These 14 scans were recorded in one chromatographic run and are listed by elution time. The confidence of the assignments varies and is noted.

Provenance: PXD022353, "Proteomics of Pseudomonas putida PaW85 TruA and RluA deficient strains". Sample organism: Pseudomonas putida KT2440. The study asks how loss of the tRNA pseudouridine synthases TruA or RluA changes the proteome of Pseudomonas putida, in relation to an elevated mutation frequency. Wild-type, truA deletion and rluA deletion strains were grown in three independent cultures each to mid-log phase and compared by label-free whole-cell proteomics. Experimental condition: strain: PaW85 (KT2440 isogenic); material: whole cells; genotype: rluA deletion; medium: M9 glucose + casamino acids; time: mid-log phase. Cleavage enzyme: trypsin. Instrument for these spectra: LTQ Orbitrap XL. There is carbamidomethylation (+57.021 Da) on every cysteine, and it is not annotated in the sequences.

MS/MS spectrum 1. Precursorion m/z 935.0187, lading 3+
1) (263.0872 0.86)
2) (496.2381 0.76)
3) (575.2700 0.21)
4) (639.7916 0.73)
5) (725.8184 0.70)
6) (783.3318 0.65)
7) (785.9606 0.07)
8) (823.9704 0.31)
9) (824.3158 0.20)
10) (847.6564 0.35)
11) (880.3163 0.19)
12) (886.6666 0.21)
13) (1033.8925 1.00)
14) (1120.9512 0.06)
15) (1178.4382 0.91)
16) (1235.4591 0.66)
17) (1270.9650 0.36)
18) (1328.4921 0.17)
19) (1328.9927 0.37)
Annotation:
ion	m/z
y(2)	263.0872
b(8)++	496.2381
b(10)++	575.2700
b(11)++	639.7916
b(13)++	725.8184
b(14)++	783.3318
b(19)++	1033.8925
b(22)++	1178.4382
b(23)++	1235.4591
b(24)++	1270.9650
b(25)++	1328.4921
b(25)++ iso1	1328.9927
Putative peptide: RERPEHADSAEGDDSN[Ammonia-loss]DSDSSDNADE (35%)

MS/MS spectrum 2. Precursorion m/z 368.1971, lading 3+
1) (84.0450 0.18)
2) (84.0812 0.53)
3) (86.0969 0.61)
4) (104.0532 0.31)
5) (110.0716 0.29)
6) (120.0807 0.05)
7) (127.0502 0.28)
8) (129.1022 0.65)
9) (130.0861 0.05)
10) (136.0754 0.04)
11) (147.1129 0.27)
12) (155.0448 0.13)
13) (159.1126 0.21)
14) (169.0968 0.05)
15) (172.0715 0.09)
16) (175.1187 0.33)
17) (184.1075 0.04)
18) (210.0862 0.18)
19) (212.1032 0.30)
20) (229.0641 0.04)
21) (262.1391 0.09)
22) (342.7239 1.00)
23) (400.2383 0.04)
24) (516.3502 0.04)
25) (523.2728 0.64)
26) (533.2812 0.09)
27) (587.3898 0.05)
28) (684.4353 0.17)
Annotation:
ion	m/z
imm(Q-NH3)	84.0450
imm(K-NH3)	84.0812
imm(L/I)	86.0969
imm(M)	104.0532
y(1)-H2O	129.1022
y(1)-NH3	130.0861
y(1)	147.1129
b(2)-NH3	155.0448
int(PA)	169.0968
b(2)	172.0715
y(6)++	342.7239
y(7)++	400.2383
y(4)	516.3502
y(5)	587.3898
y(6)	684.4353
Putative peptide: GNMDPALKQK via the M+1 peak (99%)

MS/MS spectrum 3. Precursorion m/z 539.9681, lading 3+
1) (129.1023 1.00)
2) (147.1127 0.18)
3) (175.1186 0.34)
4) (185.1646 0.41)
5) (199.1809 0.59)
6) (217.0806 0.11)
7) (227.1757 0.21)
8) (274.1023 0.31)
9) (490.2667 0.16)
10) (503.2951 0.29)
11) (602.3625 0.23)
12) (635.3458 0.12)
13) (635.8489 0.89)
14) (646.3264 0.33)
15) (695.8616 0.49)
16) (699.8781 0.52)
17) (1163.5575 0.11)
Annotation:
ion	m/z
y(1)	175.1186
a(2)	199.1809
int(SE)	217.0806
b(2)	227.1757
y(4)	503.2951
y(5)	602.3625
y(11)++	646.3264
y(12)++	695.8616
y(10)	1163.5575
Putative peptide: IIVKSEDTEVEAKR via the M+1 peak (55%) or IIVKSEESEVEAKR via the M+1 peak (15%) or IIVKTEDSEVEAKR via the M+1 peak (15%)
The evidence is split between these peptides.

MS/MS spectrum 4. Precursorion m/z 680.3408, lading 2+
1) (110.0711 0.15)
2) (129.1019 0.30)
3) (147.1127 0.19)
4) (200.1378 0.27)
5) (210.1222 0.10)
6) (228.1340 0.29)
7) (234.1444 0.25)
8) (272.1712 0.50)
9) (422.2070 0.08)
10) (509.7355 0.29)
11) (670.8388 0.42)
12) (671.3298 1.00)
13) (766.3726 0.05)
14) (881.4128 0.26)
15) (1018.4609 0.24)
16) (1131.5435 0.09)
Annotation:
ion	m/z
imm(H)	110.0711
y(1)-H2O	129.1019
y(1)	147.1127
a(2)	200.1378
b(2)-H2O	210.1222
b(2)	228.1340
y(2)	234.1444
y(4)	422.2070
y(10)++	509.7355
parent-H2O++	670.8388
parent-NH3++	671.3298
y(8)	766.3726
y(10)	1018.4609
y(11)	1131.5435
Putative peptide: QVIHDSASVGMSK via the M+1 peak (95%)

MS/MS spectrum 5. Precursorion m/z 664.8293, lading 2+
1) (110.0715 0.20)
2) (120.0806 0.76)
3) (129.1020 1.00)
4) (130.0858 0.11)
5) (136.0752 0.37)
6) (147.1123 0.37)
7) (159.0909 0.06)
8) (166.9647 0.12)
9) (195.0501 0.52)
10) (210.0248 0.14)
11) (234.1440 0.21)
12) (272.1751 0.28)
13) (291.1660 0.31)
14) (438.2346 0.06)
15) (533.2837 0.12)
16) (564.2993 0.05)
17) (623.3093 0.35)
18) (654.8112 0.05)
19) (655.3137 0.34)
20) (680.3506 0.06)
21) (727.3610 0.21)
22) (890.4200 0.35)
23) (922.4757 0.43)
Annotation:
ion	m/z
imm(F)	120.0806
y(1)-H2O	129.1020
y(1)-NH3	130.0858
imm(Y)	136.0752
y(1)	147.1123
y(2)	234.1440
y(3)	291.1660
y(4)	438.2346
b(4)	564.2993
parent-H2O++	655.3137
b(5)	727.3610
b(6)	890.4200
Putative peptide: RMIYYYFGSK via the M+1 peak (99%)

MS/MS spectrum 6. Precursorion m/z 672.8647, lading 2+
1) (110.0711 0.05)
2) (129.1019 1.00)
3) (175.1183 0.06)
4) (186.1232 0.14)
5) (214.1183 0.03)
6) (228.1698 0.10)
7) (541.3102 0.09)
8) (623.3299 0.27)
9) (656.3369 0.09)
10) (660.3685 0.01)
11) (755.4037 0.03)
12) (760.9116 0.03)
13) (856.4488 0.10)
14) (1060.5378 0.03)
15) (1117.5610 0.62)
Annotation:
ion	m/z
y(1)	175.1183
int(KG)	186.1232
b(2)	228.1698
y(5)	541.3102
y(12)++	623.3299
y(6)	656.3369
y(7)	755.4037
y(8)	856.4488
y(10)	1060.5378
y(11)	1117.5610
Putative peptide: VKGGFTVDVN[Ammonia-loss]GIR (70%)

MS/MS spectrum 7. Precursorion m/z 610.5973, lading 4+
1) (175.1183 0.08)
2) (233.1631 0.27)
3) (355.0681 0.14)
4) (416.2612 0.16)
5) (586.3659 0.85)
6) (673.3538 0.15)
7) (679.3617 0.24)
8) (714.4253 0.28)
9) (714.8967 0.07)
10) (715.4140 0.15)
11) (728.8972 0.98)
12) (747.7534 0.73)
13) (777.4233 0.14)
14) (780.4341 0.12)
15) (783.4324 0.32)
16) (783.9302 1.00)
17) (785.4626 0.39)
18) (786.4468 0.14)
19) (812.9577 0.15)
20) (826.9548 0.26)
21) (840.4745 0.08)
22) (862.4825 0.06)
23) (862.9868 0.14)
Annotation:
ion	m/z
y(1)	175.1183
y(3)	416.2612
y(5)	586.3659
y(6)	714.4253
b(13)++	728.8972
y(20)+++	747.7534
b(14)++	777.4233
y(7)	785.4626
b(15)++	826.9548
b(16)++	862.4825
b(16)++ iso1	862.9868
Putative peptide: VPPVRLPERDEPAPVAQGLLQR via the M+2 peak (90%)

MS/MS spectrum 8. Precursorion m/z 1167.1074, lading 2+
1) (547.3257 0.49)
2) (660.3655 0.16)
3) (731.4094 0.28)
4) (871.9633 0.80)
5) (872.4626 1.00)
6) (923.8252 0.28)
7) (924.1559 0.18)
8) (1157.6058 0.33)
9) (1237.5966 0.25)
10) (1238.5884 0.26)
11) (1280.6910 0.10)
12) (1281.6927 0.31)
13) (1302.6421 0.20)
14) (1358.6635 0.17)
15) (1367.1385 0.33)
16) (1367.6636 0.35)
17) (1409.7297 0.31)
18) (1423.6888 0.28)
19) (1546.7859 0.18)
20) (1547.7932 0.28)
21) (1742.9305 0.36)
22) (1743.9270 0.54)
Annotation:
ion	m/z
y(6)	660.3655
y(7)	731.4094
y(16)++	871.9633
y(16)++ iso1	872.4626
parent-NH3++	1157.6058
b(12)	1237.5966
y(12)	1280.6910
y(12) iso1	1281.6927
y(13)	1409.7297
y(14)	1546.7859
y(14) iso1	1547.7932
y(16)	1742.9305
y(16) iso1	1743.9270
Putative peptide: AIAGFEPVHEGEIHLAGEVISR via the M+2 peak (90%)

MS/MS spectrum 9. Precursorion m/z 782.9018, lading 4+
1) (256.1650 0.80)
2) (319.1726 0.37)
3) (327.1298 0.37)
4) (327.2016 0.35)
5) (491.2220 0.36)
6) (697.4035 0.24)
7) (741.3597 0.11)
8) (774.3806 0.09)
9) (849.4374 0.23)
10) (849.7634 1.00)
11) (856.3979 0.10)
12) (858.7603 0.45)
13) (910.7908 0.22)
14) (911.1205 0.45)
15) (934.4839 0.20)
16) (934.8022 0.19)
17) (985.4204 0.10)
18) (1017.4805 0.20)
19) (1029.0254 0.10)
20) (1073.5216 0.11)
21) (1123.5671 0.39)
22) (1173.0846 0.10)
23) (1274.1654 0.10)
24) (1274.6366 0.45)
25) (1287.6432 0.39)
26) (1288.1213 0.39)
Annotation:
ion	m/z
b(3)	256.1650
y(3)	319.1726
b(4)	327.2016
y(5)	491.2220
y(7)	741.3597
y(8)	856.3979
y(23)+++	858.7603
y(25)+++	910.7908
y(25)+++ iso1	911.1205
y(26)+++	934.4839
y(9)	985.4204
y(19)++	1073.5216
y(23)++	1287.6432
Putative peptide: ALAAAGVTEVVINHAWLGQQIEDHLGDGSR via the M+1 peak (50%) or ALAAAGVTEVVIN[Deamidated]HAWLGQQIEDHLGDGSR (20%) or ALAAAGVTEVVINHAWLGQQ[Deamidated]IEDHLGDGSR (10%) or ALAAAGVTEVVINHAWLGQ[Deamidated]QIEDHLGDGSR (10%)

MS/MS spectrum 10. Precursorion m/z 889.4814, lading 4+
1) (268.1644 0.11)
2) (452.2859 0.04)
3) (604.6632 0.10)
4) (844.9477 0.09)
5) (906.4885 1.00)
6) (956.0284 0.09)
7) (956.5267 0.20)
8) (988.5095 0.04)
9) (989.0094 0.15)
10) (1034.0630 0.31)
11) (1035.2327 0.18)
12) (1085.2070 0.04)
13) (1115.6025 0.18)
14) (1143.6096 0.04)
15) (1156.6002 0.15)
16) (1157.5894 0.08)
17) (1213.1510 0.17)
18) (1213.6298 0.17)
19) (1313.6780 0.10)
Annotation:
ion	m/z
int(APV)	268.1644
b(5)	452.2859
y(16)+++	604.6632
y(16)++	906.4885
y(17)++	956.0284
y(17)++ iso1	956.5267
y(19)++	1034.0630
y(20)++	1115.6025
Putative peptide: LAPVAPLYAADELYGVVPADAKQPFDVREVIAR via the M+1 peak (60%)

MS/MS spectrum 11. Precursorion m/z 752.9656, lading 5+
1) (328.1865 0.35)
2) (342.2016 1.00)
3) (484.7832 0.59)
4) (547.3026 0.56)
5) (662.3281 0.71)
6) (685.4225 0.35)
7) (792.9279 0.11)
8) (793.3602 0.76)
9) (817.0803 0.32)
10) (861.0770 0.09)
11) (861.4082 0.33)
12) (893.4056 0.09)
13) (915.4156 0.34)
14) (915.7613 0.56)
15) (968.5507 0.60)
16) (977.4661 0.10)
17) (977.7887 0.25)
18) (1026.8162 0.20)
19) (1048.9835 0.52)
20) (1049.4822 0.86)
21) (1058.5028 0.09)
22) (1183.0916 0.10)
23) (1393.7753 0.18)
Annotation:
ion	m/z
int(EVV)	328.1865
b(3)	342.2016
y(8)++	484.7832
y(6)	685.4225
y(21)+++	861.0770
y(21)+++ iso1	861.4082
b(21)+++	893.4056
y(22)+++	915.4156
y(8)	968.5507
y(23)+++	977.4661
b(25)+++	1049.4822
y(12)	1393.7753
Putative peptide: IEVVELFWYGCPHCYHFEPTINPWAEKLPK via the M+1 peak (65%) or IEVVELFWYGCPHCYHFEPTIN[Deamidated]PWAEKLPK (5%)
Deamidation and a 13C precursor both add about 1 Da.

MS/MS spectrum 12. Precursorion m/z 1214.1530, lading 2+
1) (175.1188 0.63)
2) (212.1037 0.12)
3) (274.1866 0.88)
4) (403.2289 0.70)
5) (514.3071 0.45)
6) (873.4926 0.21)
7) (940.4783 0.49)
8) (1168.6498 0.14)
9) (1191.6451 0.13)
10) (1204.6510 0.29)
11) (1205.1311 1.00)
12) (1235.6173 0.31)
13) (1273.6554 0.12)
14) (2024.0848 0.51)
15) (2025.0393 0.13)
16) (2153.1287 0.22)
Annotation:
ion	m/z
y(1)	175.1188
y(2)	274.1866
y(3)	403.2289
parent-H2O++	1204.6510
parent-NH3++	1205.1311
b(18)	2024.0848
b(19)	2153.1287
Putative peptide: ICNAATIIGLQWLALNRDEVR via the M+1 peak (60%)

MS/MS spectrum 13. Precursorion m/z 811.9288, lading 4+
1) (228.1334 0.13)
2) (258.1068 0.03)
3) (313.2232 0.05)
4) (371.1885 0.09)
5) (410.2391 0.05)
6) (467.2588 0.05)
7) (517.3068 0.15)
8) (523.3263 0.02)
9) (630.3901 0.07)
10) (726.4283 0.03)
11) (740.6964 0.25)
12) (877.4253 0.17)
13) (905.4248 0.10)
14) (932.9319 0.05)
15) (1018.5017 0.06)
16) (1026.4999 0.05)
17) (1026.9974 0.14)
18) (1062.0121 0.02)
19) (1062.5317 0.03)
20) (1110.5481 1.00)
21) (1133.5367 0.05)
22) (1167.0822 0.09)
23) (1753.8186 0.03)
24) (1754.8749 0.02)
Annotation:
ion	m/z
b(3)	228.1334
int(EQ)	258.1068
int(LEQ)	371.1885
b(5)-H2O	410.2391
int(PAGLQ)	467.2588
b(6)-H2O	523.3263
y(21)+++	740.6964
y(16)++	877.4253
y(9)	905.4248
y(17)-NH3++	932.9319
y(10)	1018.5017
y(19)++	1026.4999
y(19)++ iso1	1026.9974
y(20)++	1062.0121
y(21)++	1110.5481
y(11)	1133.5367
y(22)++	1167.0822
y(16)	1753.8186
Putative peptide: AVGLSLLEQLPAGLQPSHWLDLGSGTGHFSR via the M+1 peak (90%)

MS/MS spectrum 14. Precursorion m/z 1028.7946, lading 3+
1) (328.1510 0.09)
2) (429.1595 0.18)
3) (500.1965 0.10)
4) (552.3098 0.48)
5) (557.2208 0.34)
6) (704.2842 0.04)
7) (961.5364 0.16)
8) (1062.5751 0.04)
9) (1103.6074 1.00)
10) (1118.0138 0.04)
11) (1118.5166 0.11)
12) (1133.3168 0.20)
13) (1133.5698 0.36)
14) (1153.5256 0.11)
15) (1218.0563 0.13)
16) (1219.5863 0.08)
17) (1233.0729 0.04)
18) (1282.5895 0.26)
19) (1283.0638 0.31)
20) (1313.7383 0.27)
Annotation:
ion	m/z
y(19)++	1118.0138
y(19)++ iso1	1118.5166
y(20)++	1153.5256
y(21)++	1218.0563
y(22)++	1282.5895
Putative peptide: GFDSLEEADELEEDMLDKAWGLEAQSR via the M+1 peak (60%)